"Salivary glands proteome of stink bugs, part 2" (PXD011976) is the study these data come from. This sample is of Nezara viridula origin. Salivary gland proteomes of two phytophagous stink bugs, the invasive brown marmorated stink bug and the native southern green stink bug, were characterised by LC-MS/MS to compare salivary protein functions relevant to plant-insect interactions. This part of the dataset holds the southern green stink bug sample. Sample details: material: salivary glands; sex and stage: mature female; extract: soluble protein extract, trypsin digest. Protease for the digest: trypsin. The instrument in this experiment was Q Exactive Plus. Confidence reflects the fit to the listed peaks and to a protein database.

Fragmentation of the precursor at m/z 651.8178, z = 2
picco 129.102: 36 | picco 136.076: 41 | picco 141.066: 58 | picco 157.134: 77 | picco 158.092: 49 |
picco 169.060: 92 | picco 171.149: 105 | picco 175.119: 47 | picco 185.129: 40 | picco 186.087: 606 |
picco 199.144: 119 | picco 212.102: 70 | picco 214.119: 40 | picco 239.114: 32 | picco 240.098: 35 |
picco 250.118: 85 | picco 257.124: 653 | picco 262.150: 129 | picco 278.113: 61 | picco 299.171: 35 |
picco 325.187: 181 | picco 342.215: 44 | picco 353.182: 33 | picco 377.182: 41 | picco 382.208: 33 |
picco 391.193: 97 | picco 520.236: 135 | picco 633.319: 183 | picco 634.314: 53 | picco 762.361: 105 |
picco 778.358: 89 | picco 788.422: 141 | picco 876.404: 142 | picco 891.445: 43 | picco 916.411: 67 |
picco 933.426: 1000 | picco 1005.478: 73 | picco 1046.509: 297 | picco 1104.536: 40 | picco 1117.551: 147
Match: ANALGNELEESR
Estimated confidence: 99%
Next best: none
Precursor error: -0.1 ppm | Bonds covered: 10 of 11 | Observed mass: 1301.621 Da | Order not fixed by the main ion series: A1-N2
Matched peaks: 157.134 internal AL-CO, 158.092 a2, 169.060 b2-NH3, 175.119 y1, 185.129 internal AL, 186.087 b2, 239.114 b3-H2O, 240.098 b3-NH3, 257.124 b3, 262.150 y2, 299.171 internal NAL, 353.182 b4-NH3, 391.193 y3, 520.236 y4, 633.319 y5, 762.361 y6, 876.404 y7, 933.426 y8, 1046.509 y9, 1117.551 y10